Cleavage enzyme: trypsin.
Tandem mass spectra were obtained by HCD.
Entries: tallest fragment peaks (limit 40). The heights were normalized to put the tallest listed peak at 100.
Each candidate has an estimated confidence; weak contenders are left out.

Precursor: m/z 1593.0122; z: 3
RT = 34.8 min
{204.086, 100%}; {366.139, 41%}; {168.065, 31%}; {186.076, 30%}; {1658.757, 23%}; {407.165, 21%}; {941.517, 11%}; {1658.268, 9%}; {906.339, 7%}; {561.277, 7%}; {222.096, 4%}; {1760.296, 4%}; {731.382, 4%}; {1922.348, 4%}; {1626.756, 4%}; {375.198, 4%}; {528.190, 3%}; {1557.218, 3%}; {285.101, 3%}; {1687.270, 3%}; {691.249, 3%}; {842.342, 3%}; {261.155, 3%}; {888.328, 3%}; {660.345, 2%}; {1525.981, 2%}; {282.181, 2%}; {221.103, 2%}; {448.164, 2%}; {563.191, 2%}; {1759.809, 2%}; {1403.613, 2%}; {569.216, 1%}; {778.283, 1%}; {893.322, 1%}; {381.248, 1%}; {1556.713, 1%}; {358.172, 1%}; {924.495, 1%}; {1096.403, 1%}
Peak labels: no ion series assigned
Possible peptides: no confident match
Neutral mass: 4776.015 Da